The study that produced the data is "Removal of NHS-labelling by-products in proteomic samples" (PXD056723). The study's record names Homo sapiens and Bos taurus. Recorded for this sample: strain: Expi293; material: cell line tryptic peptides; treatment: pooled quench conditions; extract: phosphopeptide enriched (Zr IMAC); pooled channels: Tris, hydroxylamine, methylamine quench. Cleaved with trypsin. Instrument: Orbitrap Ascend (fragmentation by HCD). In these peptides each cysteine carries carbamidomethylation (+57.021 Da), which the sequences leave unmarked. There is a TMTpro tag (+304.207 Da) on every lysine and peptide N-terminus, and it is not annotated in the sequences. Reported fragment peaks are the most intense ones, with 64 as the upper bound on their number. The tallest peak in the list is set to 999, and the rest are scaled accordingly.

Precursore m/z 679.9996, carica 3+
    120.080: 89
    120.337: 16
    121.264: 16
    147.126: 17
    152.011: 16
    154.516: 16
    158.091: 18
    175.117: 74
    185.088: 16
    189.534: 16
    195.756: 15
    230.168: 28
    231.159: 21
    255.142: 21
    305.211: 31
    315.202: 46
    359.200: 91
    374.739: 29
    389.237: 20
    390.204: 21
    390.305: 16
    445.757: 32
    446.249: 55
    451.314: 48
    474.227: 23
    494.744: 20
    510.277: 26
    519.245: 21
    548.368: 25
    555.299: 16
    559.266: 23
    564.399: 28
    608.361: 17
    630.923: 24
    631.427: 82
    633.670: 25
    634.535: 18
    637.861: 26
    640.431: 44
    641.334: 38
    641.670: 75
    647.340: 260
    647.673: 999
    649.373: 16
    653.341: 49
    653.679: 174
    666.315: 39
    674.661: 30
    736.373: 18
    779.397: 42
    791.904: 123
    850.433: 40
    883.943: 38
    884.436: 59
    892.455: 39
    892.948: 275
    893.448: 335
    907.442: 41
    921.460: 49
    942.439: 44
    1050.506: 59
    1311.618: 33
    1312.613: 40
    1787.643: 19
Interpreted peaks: y1 = 175.117, y3 = 390.204, y4 = 519.245, y5 = 666.315, y6 = 779.397, y7 = 850.433, y8 = 921.460, y9 = 1050.506, y11 = 1311.618, b1(2+) = 231.159, b5(2+) = 494.744, b6(2+) = 559.266, y1-NH3 = 158.091, b3-H3PO4(2+) = 315.202, b5-H3PO4(2+) = 445.757, b6-H3PO4(2+) = 510.277, b9-H3PO4(2+) = 637.861, precursor-H3PO4(3+) = 647.340, imm(F) = 120.080, tag ion = 305.211, y11 isotope = 1312.613
Potential peptides: {"RVS(+79.97)FNEAALFEQSR": "confident, 99%"}
Elemental formula: C80[13C]7H138N23[15N]2O29P
Calculated mass: 2037.0005 Da
Precursor error: -11.6 ppm
Explained intensity: 25%
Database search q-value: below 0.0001